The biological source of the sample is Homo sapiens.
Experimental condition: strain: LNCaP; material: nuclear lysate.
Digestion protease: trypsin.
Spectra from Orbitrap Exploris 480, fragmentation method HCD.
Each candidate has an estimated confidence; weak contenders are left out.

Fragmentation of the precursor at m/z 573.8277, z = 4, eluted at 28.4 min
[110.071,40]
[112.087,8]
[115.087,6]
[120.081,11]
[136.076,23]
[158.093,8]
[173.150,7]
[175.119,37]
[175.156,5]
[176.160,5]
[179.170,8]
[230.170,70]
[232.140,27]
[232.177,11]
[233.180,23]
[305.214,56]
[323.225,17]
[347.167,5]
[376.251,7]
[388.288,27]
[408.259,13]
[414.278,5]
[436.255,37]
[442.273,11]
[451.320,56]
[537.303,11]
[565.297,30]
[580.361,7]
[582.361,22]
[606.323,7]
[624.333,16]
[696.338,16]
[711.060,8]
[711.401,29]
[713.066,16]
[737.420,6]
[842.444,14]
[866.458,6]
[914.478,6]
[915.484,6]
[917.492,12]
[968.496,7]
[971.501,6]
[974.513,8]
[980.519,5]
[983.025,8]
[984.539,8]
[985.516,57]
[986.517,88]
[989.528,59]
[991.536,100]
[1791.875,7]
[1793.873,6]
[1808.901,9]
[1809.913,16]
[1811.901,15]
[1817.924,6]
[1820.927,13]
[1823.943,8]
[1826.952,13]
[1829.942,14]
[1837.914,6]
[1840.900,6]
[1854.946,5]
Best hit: (tmtpro)-MTSIEREEK(tmtpro)EK(tmtpro) (90%)
Formula: C80[13C]21H173N19[15N]6O31S | Precursor mass error: -7.0 ppm | Intensity explained: 18% | Bond coverage: 7 of 10 | Source protein: Nucleosome-remodeling factor subunit BPTF (BPTF, Q12830) | Position in protein: 978-988 | Taxon: Homo sapiens | Residues whose order the peaks leave open: R6-K9
Assignments:
451.320 y1
580.361 y2
436.255 b1
537.303 b2
624.333 b3
737.420 b4
866.458 b5
606.323 b3-H2O
408.259 a1
112.087 imm R-NH3
305.214 tag ion